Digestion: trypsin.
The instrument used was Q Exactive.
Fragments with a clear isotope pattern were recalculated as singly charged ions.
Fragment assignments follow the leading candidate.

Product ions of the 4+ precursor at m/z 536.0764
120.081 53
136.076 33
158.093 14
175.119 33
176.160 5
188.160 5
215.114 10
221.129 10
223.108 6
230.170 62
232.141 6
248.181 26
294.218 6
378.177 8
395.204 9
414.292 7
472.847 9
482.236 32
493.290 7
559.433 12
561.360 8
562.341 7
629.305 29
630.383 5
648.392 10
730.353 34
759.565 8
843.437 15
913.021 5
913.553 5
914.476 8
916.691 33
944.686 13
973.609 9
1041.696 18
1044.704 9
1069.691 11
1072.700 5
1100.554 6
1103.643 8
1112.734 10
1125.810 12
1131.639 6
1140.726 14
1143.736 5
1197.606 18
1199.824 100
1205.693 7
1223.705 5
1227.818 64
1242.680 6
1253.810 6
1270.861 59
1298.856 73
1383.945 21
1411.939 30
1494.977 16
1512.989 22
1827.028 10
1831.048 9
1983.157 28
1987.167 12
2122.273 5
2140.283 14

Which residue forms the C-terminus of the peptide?
Residue: arginine (R).

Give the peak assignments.
175.12 y1 +R, 232.14 y2 +G, 395.20 y3 +Y, 482.24 y4 +S, 629.31 y5 +F, 730.35 y6 +T, 843.44 y7 +L, 914.48 y8 +A, 1100.55 y9 +W, 1197.61 y10 +P, 294.22 b1++ +(tmt)-K(tmt), 944.69 b2 +K(tmt), 472.85 b2++, 1227.82 b4 +PW, 1298.86 b5 +A, 1411.94 b6 +L, 1512.99 b7 +T, 158.09 y1-NH3, 215.11 y2-NH3, 378.18 y3-NH3, 1494.98 b7-H2O, 559.43 a1, 916.69 a2, 1199.82 a4, 1270.86 a5, 1383.95 a6, 120.08 F immonium, 136.08 Y immonium, 230.17 whole tag

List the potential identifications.
- (tmt)-K(tmt)K(tmt)PWALTFSYGR	99%

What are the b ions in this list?
b1, b2, b4, b5, b6 and b7.

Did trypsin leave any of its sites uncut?
1, C-terminal to K1.

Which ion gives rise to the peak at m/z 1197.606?
Ion y10 is the peak at m/z 1197.606: the last 10 residues (PWALTFSYGR), charge 1+.

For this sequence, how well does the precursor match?
theoretical_mz=536.0764; error=0.0 ppm.